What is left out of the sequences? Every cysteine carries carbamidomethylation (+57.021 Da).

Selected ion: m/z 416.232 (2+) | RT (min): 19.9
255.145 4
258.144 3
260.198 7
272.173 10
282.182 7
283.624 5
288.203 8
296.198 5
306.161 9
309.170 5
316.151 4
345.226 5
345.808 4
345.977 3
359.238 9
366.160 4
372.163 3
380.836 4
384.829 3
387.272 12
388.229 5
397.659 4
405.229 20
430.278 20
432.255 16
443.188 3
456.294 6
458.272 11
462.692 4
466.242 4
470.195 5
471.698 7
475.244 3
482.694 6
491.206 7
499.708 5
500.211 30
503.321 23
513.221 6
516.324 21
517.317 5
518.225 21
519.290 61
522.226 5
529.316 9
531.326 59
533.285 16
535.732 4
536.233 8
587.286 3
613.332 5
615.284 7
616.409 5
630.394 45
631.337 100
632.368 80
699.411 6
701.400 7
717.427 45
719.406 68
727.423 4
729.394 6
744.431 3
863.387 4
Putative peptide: SLDELVR 85%; alternatively SLDEIVR 5%
Leucine and isoleucine cannot be told apart here.
Mods: none
Molecular formula: C35H62N10O13
Calculated mass: 830.4498 Da
Bonds covered: 4 of 6
Measured neutral mass: 830.449 Da
Annotation for the leading candidate: 316.151: b3, 387.272: y3, 516.324: y4, 613.332: y5-H2O, 631.337: y5, 744.431: y6
Likely also present: LSVTAAIR [z=2] - 288.203: y2, 359.238: y3, 430.278: y4, 531.326: y5, 630.394: y6, 717.427: y7

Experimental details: The sample was taken from Myxococcus xanthus DK 1622. Sample conditions: strain: DK1622 background; material: cells. Proteins were cut into peptides with trypsin. Acquisition: HCD on Orbitrap Exploris 480.